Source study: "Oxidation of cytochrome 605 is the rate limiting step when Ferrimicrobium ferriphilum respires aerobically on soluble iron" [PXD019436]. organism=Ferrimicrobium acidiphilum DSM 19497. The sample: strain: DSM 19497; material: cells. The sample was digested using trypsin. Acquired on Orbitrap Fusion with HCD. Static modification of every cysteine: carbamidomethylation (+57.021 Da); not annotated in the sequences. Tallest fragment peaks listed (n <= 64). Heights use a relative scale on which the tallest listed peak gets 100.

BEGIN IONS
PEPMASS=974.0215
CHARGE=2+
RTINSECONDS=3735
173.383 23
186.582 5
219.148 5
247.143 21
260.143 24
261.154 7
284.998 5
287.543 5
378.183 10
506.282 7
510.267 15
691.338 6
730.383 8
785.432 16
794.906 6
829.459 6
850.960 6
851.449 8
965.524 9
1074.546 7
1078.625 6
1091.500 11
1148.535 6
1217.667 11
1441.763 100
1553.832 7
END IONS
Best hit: VFMKPETTALVANNAVNK - very likely
Mods: none; Molecular formula: C86H143N23O26S; Calculated mass: 1946.0295 Da; Backbone bonds with an ion: 6 of 17; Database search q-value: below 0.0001; From protein: Cyclic pyranopterin monophosphate synthase (moaC, A0A0D8FXC7); Position in protein: 36-53; Protein's organism: Ferrimicrobium acidiphilum; Measured neutral mass: 1946.028 Da; Stretches of unproven order: V1-F2, P5-L10, A12-V16, N17-K18
Ions assigned:
y14: 1441.763
internal MK: 260.143
b2: 247.143
y15²⁺: 785.432
b11: 1217.667
b3: 378.183
parent-NH3²⁺: 965.524
y7: 730.383
b4: 506.282
y2: 261.154
y16²⁺: 850.960
y8: 829.459
a2: 219.148